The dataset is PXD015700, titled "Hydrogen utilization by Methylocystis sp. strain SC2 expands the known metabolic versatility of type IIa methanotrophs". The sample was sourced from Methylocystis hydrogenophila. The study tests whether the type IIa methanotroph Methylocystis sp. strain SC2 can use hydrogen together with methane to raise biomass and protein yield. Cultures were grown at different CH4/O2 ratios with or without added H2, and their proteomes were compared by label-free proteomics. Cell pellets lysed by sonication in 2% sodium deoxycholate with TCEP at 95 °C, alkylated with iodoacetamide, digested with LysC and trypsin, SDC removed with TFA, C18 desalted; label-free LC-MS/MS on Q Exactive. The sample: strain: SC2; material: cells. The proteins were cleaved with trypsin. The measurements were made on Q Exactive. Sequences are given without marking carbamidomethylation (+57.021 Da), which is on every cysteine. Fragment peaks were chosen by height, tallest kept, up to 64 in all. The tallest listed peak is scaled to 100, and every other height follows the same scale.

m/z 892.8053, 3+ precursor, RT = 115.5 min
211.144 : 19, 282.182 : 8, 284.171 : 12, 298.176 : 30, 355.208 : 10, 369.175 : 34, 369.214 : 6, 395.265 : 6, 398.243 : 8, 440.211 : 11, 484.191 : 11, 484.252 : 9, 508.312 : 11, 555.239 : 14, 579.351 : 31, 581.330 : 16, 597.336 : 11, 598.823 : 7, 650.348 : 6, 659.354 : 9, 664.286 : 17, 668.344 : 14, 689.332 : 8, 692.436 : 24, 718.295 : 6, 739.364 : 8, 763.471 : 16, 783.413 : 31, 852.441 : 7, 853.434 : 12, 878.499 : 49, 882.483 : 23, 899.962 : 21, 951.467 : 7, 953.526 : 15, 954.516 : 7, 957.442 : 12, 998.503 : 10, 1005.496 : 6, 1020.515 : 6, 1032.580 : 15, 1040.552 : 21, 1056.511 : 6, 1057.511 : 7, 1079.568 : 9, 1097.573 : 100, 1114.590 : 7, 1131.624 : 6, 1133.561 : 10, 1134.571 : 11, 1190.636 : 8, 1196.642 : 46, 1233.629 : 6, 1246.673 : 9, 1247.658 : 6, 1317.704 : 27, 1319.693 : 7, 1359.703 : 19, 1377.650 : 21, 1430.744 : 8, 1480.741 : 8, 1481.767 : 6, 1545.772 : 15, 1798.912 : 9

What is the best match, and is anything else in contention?
PLSPLALADPGVDAYVGSAVWLEAHK [high, 99%]

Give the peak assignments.
b2+ at 211.144, internal PLA at 282.182, y2+ at 284.171, b3+ at 298.176, y3+ at 355.208, internal DPGV at 369.175, internal SPLA at 369.214, internal PLAL at 395.265, internal PGVDA at 440.211, y4+ at 484.252, b5+ at 508.312, b6+ at 579.351, internal PLALAD at 581.330, y5+ at 597.336, y11++ at 598.823, b7+ at 692.436, b8+ at 763.471, y6+ at 783.413, b9+ at 878.499, y7+ at 882.483, y17++ at 899.962, y8+ at 953.526, b11+ at 1032.580, y9+ at 1040.552, y10-H2O+ at 1079.568, y10+ at 1097.573, y11+ at 1196.642, y24++ at 1233.629, b13+ at 1246.673, b14+ at 1317.704, y12+ at 1359.703, y13+ at 1430.744, y14+ at 1545.772, y17+ at 1798.912

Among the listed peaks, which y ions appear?
y2, y3, y4, y5, y6, y7, y8, y9, y10, y11, y12, y13, y14, y17 and y24.

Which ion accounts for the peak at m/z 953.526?
What appears at m/z 953.526 is y8+, namely the last 8 residues (AVWLEAHK), charge 1+.